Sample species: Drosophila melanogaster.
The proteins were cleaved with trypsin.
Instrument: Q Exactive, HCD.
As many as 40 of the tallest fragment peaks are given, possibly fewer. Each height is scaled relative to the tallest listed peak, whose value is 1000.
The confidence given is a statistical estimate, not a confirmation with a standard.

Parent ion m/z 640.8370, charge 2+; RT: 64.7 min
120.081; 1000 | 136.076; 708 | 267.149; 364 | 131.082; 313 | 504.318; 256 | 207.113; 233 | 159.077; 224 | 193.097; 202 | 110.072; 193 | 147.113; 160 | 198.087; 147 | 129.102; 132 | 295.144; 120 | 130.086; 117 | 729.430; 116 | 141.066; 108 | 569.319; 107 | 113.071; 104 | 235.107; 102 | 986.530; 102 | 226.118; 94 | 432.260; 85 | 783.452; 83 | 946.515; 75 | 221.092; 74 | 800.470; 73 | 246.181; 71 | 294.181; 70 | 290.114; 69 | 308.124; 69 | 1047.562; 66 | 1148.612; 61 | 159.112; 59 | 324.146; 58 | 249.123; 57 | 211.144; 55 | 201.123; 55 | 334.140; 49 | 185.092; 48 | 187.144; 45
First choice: FFADAPQPLFK 99%
Mods: none; Elemental formula: C64H89N13O15; Error: -0.5 ppm; Species: Drosophila melanogaster; Precursor neutral mass: 1279.659 Da; Residues whose order the peaks leave open: A3-D4, P6-Q7, P8-L9
Peak assignments:
| m/z | ion |
|---|---|
| 120.08 | Imm-F |
| 129.10 | y(1)-H2O |
| 130.09 | y(1)-NH3 |
| 147.11 | y(1) |
| 211.14 | int(PL) |
| 226.12 | int(PQ) |
| 267.15 | a(2) |
| 294.18 | y(2) |
| 295.14 | b(2) |
| 334.14 | int(FAD) |
| 504.32 | y(4) |
| 729.43 | y(6) |
| 800.47 | y(7) |
| 986.53 | y(9) |